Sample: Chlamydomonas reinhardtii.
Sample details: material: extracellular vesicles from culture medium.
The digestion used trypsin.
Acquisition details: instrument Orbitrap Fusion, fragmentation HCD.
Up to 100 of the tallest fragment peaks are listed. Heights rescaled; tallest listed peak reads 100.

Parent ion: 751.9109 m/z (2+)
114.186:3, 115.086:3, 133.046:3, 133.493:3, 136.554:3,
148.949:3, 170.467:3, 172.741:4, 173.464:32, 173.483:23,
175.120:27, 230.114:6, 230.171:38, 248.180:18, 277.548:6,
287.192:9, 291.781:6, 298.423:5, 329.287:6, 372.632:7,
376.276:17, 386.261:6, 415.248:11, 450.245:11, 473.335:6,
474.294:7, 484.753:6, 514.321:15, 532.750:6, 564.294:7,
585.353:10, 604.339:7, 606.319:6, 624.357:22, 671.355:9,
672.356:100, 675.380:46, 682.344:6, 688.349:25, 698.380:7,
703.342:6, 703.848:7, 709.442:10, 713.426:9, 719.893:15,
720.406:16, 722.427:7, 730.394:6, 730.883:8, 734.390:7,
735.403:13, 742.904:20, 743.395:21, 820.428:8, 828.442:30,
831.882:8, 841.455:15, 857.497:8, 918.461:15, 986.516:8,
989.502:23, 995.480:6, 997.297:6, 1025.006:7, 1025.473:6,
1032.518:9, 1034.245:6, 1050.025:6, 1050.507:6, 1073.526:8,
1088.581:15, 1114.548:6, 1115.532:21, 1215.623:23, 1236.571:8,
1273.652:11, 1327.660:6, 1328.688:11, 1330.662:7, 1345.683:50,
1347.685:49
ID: (+229.16)-GQVAQDASSAALR
Match confidence: 99%
Modifications: a TMT 6/10/11-plex tag on the N-terminus | Theoretical neutral mass: 1501.8052 Da | Intensity explained: 33% | Cleavages seen: 11 of 12 | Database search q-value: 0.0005 | Protein match: Non-specific serine/threonine protein kinase (CHLRE_02g088750v5, A0A2K3E138)
Ion assignments: 175.120 -> y1+; 230.114 -> internal SAA; 230.171 -> whole tag; 287.192 -> b1+; 415.248 -> b2+; 514.321 -> b3+; 585.353 -> b4+; 604.339 -> y6+; 675.380 -> y7+; 713.426 -> b5+; 742.904 -> prec-H2O++; 743.395 -> prec-NH3++; 828.442 -> b6+; 918.461 -> y9+; 986.516 -> b8+; 989.502 -> y10+; 1073.526 -> b9+; 1088.581 -> y11+; 1215.623 -> b11+; 1328.688 -> b12+